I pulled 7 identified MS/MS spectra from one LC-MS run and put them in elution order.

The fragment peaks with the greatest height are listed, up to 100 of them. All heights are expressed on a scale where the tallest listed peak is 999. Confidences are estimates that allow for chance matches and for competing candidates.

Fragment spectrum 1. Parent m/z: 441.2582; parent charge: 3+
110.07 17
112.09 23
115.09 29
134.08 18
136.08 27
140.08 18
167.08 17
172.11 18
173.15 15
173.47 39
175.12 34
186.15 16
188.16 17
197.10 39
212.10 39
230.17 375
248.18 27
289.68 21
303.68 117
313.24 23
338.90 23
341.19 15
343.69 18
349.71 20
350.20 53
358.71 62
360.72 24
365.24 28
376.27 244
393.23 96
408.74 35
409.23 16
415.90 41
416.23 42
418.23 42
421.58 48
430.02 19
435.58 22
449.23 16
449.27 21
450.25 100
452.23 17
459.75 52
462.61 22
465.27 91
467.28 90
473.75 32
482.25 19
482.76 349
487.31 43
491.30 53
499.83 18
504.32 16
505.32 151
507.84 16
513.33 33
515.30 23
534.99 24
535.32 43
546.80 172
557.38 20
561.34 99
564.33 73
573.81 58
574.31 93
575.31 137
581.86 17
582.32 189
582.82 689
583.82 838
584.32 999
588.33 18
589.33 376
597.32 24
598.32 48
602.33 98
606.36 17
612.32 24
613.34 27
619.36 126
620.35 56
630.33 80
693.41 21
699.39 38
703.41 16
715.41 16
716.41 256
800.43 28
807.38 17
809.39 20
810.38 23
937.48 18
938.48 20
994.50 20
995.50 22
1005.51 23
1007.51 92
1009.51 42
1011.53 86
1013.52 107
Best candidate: [TMT6plex]-YGRPNEK[TMT6plex]
Confidence: 99%
Identified fragments:
y1: 376.27
y2: 505.32
y3: 619.36
y4: 716.41
y4++: 358.71
y6++: 465.27
b1: 393.23
b2: 450.25
b3: 606.36
b3++: 303.68
b4: 703.41
b5++: 409.23
b6++: 473.75
y2-H2O: 487.31
y3-NH3: 602.33
y4-NH3: 699.39
y4-H2O++: 349.71
y4-NH3++: 350.20
b3-NH3: 589.33
b4-NH3++: 343.69
b5-NH3: 800.43
a1: 365.24
prec-NH3+++: 435.58
immonium R-NH3: 112.09
immonium Y: 136.08
intact tag: 230.17

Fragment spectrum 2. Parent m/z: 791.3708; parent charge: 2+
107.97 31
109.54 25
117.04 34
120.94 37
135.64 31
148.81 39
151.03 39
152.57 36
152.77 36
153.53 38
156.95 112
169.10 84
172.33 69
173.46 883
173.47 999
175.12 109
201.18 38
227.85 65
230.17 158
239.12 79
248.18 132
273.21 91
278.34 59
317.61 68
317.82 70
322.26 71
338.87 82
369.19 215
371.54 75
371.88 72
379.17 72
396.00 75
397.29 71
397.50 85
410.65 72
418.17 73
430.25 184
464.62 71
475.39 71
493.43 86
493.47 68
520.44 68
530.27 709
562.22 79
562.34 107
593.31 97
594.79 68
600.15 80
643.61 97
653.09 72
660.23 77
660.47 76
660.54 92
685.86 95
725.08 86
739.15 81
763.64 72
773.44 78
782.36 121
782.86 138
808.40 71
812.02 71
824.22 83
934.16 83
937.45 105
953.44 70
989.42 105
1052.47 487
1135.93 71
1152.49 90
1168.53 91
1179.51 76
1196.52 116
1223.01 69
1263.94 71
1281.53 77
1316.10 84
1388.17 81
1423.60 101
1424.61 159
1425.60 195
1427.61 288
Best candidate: [TMT6plex]-AEYTNEDGSPNR
Confidence: 99%
Identified fragments:
y1: 175.12
y5: 530.27
y9: 989.42
y10: 1152.49
y11: 1281.53
b2: 430.25
b3: 593.31
b5: 808.40
b6: 937.45
b7: 1052.47
b9: 1196.52
y3-NH3: 369.19
b9-NH3: 1179.51
a1: 273.21
a9: 1168.53
prec-H2O++: 782.36
prec-NH3++: 782.86
intact tag: 230.17

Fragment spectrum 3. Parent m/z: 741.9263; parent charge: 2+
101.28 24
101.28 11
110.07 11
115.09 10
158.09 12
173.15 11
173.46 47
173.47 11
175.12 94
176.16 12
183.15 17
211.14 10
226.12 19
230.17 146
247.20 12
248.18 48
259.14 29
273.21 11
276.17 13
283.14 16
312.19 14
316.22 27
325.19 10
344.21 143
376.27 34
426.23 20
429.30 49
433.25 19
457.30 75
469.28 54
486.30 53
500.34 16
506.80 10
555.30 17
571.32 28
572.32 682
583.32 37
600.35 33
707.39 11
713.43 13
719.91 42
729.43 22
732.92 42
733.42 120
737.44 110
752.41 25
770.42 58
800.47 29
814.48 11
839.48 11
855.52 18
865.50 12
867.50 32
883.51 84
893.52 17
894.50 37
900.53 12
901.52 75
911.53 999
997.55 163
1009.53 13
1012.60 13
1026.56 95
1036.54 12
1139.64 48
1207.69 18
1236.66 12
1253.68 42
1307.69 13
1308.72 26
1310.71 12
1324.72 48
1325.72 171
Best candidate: [TMT6plex]-NIDPTINPITR
Confidence: 99%
Identified fragments:
y1: 175.12
y2: 276.17
y4: 486.30
y5: 600.35
y6: 713.43
y7: 814.48
y8: 911.53
y9: 1026.56
y10: 1139.64
b1: 344.21
b2: 457.30
b3: 572.32
b5: 770.42
b6: 883.51
b7: 997.55
b9: 1207.69
y1-NH3: 158.09
y2-NH3: 259.14
y4-NH3: 469.28
y5-NH3: 583.32
y8-H2O: 893.52
y8-NH3: 894.50
y9-NH3: 1009.53
b3-NH3: 555.30
b5-H2O: 752.41
b6-H2O: 865.50
a1: 316.22
a2: 429.30
prec-H2O++: 732.92
prec-NH3++: 733.42
internal PI-CO: 183.15
internal PI: 211.14
internal PTI: 312.19
internal INP: 325.19
internal PTIN: 426.23
intact tag: 230.17

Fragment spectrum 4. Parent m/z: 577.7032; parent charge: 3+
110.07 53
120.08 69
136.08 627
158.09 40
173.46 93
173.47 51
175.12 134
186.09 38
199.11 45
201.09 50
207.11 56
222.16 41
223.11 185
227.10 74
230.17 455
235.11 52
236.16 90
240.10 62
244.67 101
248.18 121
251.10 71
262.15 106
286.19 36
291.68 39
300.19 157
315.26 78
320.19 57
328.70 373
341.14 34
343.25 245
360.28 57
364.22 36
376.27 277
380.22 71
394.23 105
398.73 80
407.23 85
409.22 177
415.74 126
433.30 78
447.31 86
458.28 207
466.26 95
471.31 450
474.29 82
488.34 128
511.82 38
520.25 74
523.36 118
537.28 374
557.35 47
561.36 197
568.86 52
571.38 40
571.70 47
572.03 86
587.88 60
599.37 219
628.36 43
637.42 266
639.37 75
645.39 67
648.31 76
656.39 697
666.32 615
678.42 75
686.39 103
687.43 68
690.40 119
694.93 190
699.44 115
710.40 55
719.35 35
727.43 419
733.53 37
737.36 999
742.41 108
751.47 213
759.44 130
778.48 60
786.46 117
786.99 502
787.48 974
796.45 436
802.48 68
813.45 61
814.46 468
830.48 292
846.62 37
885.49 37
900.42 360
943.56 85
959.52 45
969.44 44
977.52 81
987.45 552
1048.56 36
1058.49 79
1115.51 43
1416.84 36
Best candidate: [TMT6plex]-LDVEAQLK[TMT6plex]K[TMT6plex]
Confidence: 90%
Identified fragments:
y1: 376.27
y2: 733.53
y3: 846.62
y5++: 523.36
y6++: 587.88
y7++: 637.42
y8++: 694.93
b1: 343.25
b2: 458.28
b3: 557.35
b4: 686.39
b6: 885.49
b8++: 678.42
a1: 315.26
prec-H2O+++: 571.70
prec-NH3+++: 572.03
intact tag: 230.17

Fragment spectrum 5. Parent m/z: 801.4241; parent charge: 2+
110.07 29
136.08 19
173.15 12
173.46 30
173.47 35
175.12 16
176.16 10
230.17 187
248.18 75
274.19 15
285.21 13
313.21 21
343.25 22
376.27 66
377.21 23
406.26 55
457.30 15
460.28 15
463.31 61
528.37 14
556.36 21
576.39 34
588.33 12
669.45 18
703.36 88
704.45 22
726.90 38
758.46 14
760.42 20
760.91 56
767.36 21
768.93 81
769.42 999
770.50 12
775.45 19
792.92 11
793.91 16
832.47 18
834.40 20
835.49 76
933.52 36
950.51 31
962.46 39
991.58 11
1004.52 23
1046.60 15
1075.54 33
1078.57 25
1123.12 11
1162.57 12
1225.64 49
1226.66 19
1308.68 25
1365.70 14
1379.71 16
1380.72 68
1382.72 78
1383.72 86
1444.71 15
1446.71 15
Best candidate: [TMT6plex]-M[Oxidation]FQDMQISK[TMT6plex]
Confidence: 90%
Identified fragments:
y1: 376.27
y2: 463.31
y3: 576.39
y4: 704.45
y5: 835.49
y6: 950.51
y7: 1078.57
y8: 1225.64
b1: 377.21
b4: 767.36
b2-CH4SO: 460.28
b3-CH4SO: 588.33
b4-CH4SO: 703.36
b5-CH4SO: 834.40
b6-CH4SO: 962.46
b7-CH4SO: 1075.54
b8-CH4SO: 1162.57
prec-CH4SO++: 769.42
prec-NH3++: 792.92
intact tag: 230.17

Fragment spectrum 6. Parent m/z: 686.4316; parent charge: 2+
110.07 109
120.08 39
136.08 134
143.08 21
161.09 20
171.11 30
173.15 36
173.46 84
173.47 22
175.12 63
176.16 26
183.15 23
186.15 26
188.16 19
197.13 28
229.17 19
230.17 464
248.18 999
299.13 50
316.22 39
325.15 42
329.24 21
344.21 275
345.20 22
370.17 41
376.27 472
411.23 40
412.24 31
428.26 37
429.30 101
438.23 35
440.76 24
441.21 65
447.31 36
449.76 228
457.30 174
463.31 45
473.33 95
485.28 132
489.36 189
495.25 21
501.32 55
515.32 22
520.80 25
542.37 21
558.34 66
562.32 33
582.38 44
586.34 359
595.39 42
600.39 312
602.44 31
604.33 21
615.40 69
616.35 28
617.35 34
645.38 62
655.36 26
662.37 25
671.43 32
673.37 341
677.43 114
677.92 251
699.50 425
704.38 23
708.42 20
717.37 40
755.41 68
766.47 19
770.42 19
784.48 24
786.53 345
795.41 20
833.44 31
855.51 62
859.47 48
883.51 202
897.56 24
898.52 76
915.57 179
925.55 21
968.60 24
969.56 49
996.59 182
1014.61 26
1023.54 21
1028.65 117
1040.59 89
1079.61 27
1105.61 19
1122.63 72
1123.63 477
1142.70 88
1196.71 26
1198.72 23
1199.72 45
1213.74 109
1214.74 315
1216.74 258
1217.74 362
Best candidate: [TMT6plex]-NLESPIIK[TMT6plex]
Confidence: 99%
Identified fragments:
y1: 376.27
y2: 489.36
y3: 602.44
y4: 699.50
y5: 786.53
y6: 915.57
y7: 1028.65
b1: 344.21
b2: 457.30
b3: 586.34
b4: 673.37
b5: 770.42
b6: 883.51
b7: 996.59
y6-H2O: 897.56
b4-H2O: 655.36
a1: 316.22
a2: 429.30
a3: 558.34
a4: 645.38
a6: 855.51
a7: 968.60
prec-H2O++: 677.43
prec-NH3++: 677.92
intact tag: 230.17

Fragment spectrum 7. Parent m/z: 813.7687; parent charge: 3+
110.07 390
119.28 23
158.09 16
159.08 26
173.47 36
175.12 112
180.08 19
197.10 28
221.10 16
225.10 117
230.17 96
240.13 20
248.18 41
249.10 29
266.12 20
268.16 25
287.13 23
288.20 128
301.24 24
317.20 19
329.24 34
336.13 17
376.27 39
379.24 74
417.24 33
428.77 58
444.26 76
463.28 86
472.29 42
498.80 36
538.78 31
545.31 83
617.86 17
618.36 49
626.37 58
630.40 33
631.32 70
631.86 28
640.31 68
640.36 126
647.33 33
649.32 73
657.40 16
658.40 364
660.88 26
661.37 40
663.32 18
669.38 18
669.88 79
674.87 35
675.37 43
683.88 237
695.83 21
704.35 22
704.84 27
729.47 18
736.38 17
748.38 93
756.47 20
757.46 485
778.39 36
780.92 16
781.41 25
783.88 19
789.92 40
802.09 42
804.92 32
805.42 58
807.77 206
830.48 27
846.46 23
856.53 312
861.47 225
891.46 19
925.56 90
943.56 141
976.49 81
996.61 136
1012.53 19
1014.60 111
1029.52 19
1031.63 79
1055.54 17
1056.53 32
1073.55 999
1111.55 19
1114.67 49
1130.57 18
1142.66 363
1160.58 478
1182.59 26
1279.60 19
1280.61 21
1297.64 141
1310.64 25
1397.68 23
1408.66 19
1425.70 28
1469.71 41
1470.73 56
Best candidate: [TMT6plex]-VDTIVVSAQHSPDITTEELR
Confidence: 99%
Identified fragments:
y1: 175.12
y2: 288.20
y3: 417.24
y5: 647.33
y6: 748.38
y7: 861.47
y8: 976.49
y9: 1073.55
y10: 1160.58
y11: 1297.64
y11++: 649.32
y12: 1425.70
b1: 329.24
b2: 444.26
b3: 545.31
b4: 658.40
b5: 757.46
b6: 856.53
b7: 943.56
b8: 1014.60
b9: 1142.66
b10++: 640.36
b11++: 683.88
b13++: 789.92
b14++: 846.46
y1-NH3: 158.09
y9-H2O: 1055.54
y11-NH3: 1280.61
y11-H2O++: 640.31
y12-NH3: 1408.66
y12-H2O++: 704.35
y12-NH3++: 704.84
b7-H2O: 925.56
b10-NH3++: 631.86
b11-H2O++: 674.87
b11-NH3++: 675.37
b13-H2O++: 780.92
a1: 301.24
a4: 630.40
a5: 729.47
a9: 1114.67
prec-H2O+++: 807.77
internal SA: 159.08
internal HS-CO: 197.10
internal HS: 225.10
internal QH: 266.12
internal SAQ: 287.13
immonium H: 110.07
intact tag: 230.17
b13-H2O++ isotope: 781.41

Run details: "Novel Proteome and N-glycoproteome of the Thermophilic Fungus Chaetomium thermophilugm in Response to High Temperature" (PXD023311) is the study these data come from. The sample was taken from Thermochaetoides thermophila. Sample details: strain: CGMCC 3.17990; material: mycelium; medium: CCM medium; time: 3 days growth; temperature: 30, 50 and 55 °C mixed in one TMT set; fraction: 9. The digest was prepared with trypsin. Spectra were recorded on Q Exactive Plus using HCD fragmentation.